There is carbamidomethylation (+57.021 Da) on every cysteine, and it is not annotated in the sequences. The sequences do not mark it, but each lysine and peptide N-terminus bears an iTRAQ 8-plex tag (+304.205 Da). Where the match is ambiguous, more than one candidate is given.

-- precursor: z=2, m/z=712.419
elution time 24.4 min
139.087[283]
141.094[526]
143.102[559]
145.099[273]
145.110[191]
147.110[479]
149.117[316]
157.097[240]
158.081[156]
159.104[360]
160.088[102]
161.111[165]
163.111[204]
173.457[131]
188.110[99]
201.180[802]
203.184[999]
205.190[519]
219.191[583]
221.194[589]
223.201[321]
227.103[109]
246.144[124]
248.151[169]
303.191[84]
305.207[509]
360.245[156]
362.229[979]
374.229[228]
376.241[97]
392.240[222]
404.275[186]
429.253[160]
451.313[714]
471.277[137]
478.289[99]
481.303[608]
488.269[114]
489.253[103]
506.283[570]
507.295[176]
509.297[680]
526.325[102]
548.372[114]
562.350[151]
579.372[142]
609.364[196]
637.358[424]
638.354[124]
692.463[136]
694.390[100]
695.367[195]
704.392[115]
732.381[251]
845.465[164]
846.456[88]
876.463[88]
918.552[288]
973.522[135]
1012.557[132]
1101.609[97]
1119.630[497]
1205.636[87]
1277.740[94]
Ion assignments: 451.313 y1 | 579.372 y2 | 692.463 y3 | 918.552 y5 | 392.240 b1 | 506.283 b2 | 732.381 b4 | 845.465 b5 | 973.522 b6 | 562.350 y2-NH3 | 488.269 b2-H2O | 489.253 b2-NH3 | 478.289 a2
Top hit: SNPELQK
Reliability: 0.99
Modified residues: only the fixed ones
Calculated mass: 1422.8292 Da
Bond coverage: 5 of 6
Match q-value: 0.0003
Order not shown by the fragments: P3-E4

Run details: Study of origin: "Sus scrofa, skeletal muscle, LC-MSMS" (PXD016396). The sample analysed here came from Sus scrofa domesticus. Sample conditions: run type: fraction series; strain: Duroc x Landrace x Large White crossbred; material: longissimus dorsi skeletal muscle; multiplexed diets: control (1.31% lysine), lysine deficiency (0.83% lysine), lysine rescue, pooled reference; fraction: 8. Proteins were digested with trypsin. Which instrument and fragmentation? Orbitrap Fusion and HCD.